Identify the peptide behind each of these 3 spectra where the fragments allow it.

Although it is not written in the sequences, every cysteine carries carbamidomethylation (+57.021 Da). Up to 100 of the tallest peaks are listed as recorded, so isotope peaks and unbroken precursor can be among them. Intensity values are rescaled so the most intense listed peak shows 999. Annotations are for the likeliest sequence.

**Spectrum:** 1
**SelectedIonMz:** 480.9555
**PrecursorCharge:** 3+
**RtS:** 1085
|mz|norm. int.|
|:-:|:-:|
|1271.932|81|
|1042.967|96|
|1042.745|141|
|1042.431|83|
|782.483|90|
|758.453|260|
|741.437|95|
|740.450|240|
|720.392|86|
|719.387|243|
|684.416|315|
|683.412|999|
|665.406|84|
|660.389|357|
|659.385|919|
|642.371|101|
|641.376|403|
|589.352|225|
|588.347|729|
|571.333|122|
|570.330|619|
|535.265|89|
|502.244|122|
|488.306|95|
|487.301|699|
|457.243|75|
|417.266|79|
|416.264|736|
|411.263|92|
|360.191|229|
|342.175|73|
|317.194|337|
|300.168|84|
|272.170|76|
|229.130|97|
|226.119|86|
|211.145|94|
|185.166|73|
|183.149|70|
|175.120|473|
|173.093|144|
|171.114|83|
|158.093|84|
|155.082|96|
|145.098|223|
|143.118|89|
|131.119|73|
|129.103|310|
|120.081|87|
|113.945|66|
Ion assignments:
175.12 y(1)
317.19 y(3)
416.26 y(4)
487.30 y(5)
588.35 y(6)
659.39 y(7)
758.45 y(8)
360.19 b(4)
457.24 b(5)
570.33 b(6)
683.41 b(7)
782.48 b(8)
158.09 y(1)-NH3
229.13 y(2)-NH3
300.17 y(3)-NH3
641.38 y(7)-H2O
642.37 y(7)-NH3
740.45 y(8)-H2O
741.44 y(8)-NH3
342.18 b(4)-H2O
665.41 b(7)-H2O
143.12 internal-VA-CO
145.10 internal-AT-CO
155.08 internal-AT-H2O
171.11 internal-VA
173.09 internal-AT
183.15 internal-PI-CO
211.15 internal-PI
411.26 internal-SPIL
417.27 y(4) 13C
488.31 y(5) 13C
571.33 b(6) 13C
589.35 y(6) 13C
660.39 y(7) 13C
684.42 b(7) 13C
Top candidate: SGKSPILVATAVAAR - 99%
Elemental formula: C63H113N19O19 | Residues whose order the peaks leave open: S1-S4

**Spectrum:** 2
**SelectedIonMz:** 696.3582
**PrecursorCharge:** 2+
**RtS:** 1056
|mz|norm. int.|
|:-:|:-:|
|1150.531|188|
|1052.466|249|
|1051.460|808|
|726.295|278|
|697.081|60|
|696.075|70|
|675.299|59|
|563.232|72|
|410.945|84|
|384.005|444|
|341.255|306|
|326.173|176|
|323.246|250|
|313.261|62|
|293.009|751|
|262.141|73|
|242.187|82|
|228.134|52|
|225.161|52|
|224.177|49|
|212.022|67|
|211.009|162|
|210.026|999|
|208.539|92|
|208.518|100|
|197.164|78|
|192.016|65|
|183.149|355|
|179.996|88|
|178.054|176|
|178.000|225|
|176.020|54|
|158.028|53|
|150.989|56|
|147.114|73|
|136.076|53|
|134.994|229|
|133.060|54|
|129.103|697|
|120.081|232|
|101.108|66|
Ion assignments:
147.11 y(1)
262.14 y(2)
563.23 y(5)
726.30 y(6)
1051.46 y(9)
1150.53 y(10)
242.19 b(2)
341.26 b(3)
129.10 y(1)-H2O
224.18 b(2)-H2O
225.16 b(2)-NH3
323.25 b(3)-H2O
101.11 a(1)
313.26 a(3)
326.17 internal-PLD
675.30 internal-PLDYGE
136.08 imm(Y)
1052.47 y(9) 13C
Top candidate: KLVPLDYGEDDK - 99%
Elemental formula: C62H98N14O22 | Taxon: Homo sapiens | Residues whose order the peaks leave open: K1-L2, P4-D6, G8-D10

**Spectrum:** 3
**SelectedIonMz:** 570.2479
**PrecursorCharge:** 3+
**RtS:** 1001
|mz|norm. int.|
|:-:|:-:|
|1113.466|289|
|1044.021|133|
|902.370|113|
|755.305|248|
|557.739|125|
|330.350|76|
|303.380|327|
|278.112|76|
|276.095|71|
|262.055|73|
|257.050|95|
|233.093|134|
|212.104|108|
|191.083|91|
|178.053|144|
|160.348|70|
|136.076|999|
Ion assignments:
755.31 y(12)++
Top candidate: QAATECMCNM(+15.99)VLHK - 15%; alternatively QAATECM(+15.99)CNMVLHK - 15%

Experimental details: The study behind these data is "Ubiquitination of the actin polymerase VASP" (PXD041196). Organism of origin: Homo sapiens. The study maps ubiquitination sites on the actin polymerase VASP. Myc-tagged human VASP was expressed in HEK293 cells treated with the proteasome inhibitor MG-132, immunoprecipitated, gel-purified and digested with ArgC or trypsin to identify ubiquitinated lysines. Myc-VASP immunoprecipitated from HEK293 cells, SDS-PAGE band excised, reduced, alkylated, in-gel digested with ArgC or trypsin, C18 desalted; Easy nLC 1200 with PepMap C18, 45 min gradient, Q Exactive HF DDA top15 HCD. The proteins were cleaved with trypsin. Mass spectrometer: Q Exactive HF. Fragmentation method: HCD.